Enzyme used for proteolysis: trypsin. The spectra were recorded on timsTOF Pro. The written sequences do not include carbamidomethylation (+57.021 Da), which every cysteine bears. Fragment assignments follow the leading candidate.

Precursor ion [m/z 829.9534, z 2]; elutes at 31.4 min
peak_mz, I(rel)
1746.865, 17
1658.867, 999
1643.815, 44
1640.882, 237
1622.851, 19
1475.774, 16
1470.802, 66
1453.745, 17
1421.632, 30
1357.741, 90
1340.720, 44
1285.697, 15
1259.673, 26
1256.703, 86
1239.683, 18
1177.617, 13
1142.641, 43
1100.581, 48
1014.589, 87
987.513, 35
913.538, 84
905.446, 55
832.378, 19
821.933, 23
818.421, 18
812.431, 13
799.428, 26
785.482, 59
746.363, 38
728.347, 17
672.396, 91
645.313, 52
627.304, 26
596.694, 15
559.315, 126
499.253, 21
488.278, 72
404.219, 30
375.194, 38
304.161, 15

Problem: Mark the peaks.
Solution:
304.161: y2
375.194: y3
488.278: y4
559.315: y5
672.396: y6
785.482: y7
913.538: y8
1014.589: y9
1142.641: y10
1256.703: y11
1357.741: y12
1470.802: y13
645.313: b6
746.363: b7
987.513: b9
1100.581: b10
1340.720: y12-NH3
499.253: b5-H2O
627.304: b6-H2O
728.347: b7-H2O

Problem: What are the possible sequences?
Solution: STITNQTQLLALAER [0.99]

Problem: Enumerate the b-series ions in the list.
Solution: b6, b7, b9 and b10.

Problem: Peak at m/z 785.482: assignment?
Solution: The signal at m/z 785.482 is annotated y7: the last 7 residues (LLALAER), charge 1+.